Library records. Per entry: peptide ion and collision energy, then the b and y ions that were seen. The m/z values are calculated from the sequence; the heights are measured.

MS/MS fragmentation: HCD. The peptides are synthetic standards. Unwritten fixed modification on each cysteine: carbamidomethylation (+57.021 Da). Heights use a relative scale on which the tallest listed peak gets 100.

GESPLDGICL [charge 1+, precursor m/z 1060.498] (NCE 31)
[
292.133:89% <y2>;
599.267:23% <b6>;
656.289:44% <b7>;
769.373:68% <b8>;
787.402:100% <y7>
]

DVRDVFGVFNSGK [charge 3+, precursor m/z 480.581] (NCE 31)
[
147.113:12% <y1>;
204.134:11% <y2>;
243.619:5% <b4(2+)>;
276.642:7% <y5(2+)>;
291.166:22% <y3>;
326.177:4% <y6(2+)>;
371.204:4% <b3>;
395.198:3% <b7(2+)>;
405.209:25% <y4>;
486.231:31% <b4>;
552.278:100% <y5>;
585.299:67% <b5>;
613.320:4% <y11(2+)>;
651.346:15% <y6>;
708.367:60% <y7>;
732.367:16% <b6>;
789.389:69% <b7>;
855.436:6% <y8>;
888.457:13% <b8>
]

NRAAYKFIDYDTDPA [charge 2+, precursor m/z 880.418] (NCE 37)
[
187.108:100% <y2>;
271.151:7% <b2>;
302.135:7% <y3>;
342.188:3% <b3>;
413.226:9% <b4>;
426.230:12% <b7(2+)>;
482.772:6% <b8(2+)>;
540.285:7% <b9(2+)>;
576.289:22% <b5>;
621.817:1% <b10(2+)>;
679.330:3% <b11(2+)>;
704.384:25% <b6>;
729.854:1% <b12(2+)>;
787.368:2% <b13(2+)>;
851.452:12% <b7>;
964.536:5% <b8>;
1079.563:21% <b9>;
1242.627:1% <b10>;
1357.654:8% <b11>;
1458.701:1% <b12>;
1573.728:10% <b13>
]

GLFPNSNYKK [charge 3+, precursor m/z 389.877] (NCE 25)
[
147.113:8% <y1>;
171.113:12% <b2>;
275.208:2% <y2>;
318.181:2% <b3>;
320.177:1% <y5(2+)>;
377.198:4% <y6(2+)>;
425.725:100% <y7(2+)>;
438.271:1% <y3>;
499.259:50% <y8(2+)>;
511.259:1% <b9(2+)>;
552.314:1% <y4>;
639.346:7% <y5>;
753.389:15% <y6>;
850.442:6% <y7>
]

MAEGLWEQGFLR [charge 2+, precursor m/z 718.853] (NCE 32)
[
175.119:11% <y1>;
203.085:28% <b2>;
288.203:5% <y2>;
332.127:8% <b3>;
389.149:9% <b4>;
435.271:3% <y3>;
492.293:18% <y4>;
502.233:3% <b5>;
620.352:29% <y5>;
688.312:3% <b6>;
749.394:46% <y6>;
817.355:1% <b7>;
935.473:100% <y7>;
1048.557:14% <y8>;
1105.579:45% <y9>;
1234.621:25% <y10>;
1305.659:9% <y11>
]

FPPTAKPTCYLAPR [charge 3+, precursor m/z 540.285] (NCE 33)
[
175.119:15% <y1>;
245.128:16% <b2>;
272.172:11% <y2>;
343.209:11% <y3>;
390.197:3% <y6(2+)>;
456.293:9% <y4>;
489.247:9% <y8(2+)>;
553.295:12% <y9(2+)>;
588.813:3% <y10(2+)>;
619.356:12% <y5>;
639.337:12% <y11(2+)>;
687.864:49% <y12(2+)>;
779.387:7% <y6>;
977.487:100% <y8>;
1105.582:4% <y9>;
1176.619:6% <y10>
]

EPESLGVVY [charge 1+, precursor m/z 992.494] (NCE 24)
[
227.103:2% <b2>;
281.150:3% <y2>;
356.145:2% <b3>;
380.218:1% <y3>;
437.239:2% <y4>;
443.177:3% <b4>;
550.324:4% <y5>;
556.261:15% <b5>;
613.283:18% <b6>;
637.356:5% <y6>;
712.351:100% <b7>;
766.398:3% <y7>;
811.420:72% <b8>;
863.451:2% <y8>
]

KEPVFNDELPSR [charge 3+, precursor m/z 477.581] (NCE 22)
[
175.119:2% <y1>;
180.106:16% <y3(2+)>;
236.648:5% <y4(2+)>;
258.145:4% <b2>;
262.151:3% <y2>;
301.169:1% <y5(2+)>;
301.171:1% <b5(2+)>;
355.198:1% <b3>;
358.192:2% <b6(2+)>;
358.682:2% <y6(2+)>;
359.204:100% <y3>;
415.704:8% <y7(2+)>;
415.706:8% <b7(2+)>;
454.266:22% <b4>;
472.288:32% <y4>;
480.227:9% <b8(2+)>;
489.238:2% <y8(2+)>;
536.769:3% <b9(2+)>;
538.772:1% <y9(2+)>;
587.299:3% <y10(2+)>;
601.330:28% <y5>;
601.334:28% <b5>;
715.377:4% <b6>;
716.357:13% <y6>;
830.400:12% <y7>;
830.404:12% <b7>;
959.447:25% <b8>;
977.469:1% <y8>;
1072.531:3% <b9>
]

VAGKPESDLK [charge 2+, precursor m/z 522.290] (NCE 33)
[
147.113:24% <y1>;
171.113:51% <b2>;
228.134:12% <b3>;
582.325:2% <b6>;
816.446:13% <y7>;
873.468:100% <y8>;
897.468:6% <b9>
]